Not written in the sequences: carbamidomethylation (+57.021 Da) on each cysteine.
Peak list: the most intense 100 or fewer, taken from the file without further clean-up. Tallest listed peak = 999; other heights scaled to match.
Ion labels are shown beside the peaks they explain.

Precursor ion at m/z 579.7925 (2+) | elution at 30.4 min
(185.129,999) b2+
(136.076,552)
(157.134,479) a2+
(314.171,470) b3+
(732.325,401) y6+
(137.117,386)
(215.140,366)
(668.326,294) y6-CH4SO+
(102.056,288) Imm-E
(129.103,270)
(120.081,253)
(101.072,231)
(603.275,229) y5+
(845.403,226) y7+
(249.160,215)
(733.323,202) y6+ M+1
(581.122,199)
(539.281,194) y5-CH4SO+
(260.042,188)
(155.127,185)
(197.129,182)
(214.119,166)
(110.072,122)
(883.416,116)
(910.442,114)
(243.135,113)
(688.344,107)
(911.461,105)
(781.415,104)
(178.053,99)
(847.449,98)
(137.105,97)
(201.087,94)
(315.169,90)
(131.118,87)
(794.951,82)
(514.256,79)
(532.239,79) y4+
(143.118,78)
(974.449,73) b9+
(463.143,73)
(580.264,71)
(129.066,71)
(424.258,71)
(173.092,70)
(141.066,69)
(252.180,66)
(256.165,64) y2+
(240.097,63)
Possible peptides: {"IAEIEAEM[Oxidation]AR[Label:13C(6)15N(4)]": "confident"}
Mods: oxidation on M8 and a heavy SILAC label on R10
Chemical formula: C41[13C]6H81N9[15N]4O18S
Calculated mass: 1157.5626 Da
Explained intensity: 43%
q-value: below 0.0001
Neutral mass: 1157.570 Da
Order not fixed by the main ion series: I1-A2, E7-M8

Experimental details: The sample: organism: Homo sapiens; hepatitis C virus; strain: Huh7.5; material: cell lysate streptavidin pull-down; extract: biotinylated proteins, streptavidin enrichment, in-gel trypsin digest. Digestion: trypsin. For these measurements the instrument was Q Exactive and fragmentation was done by HCD.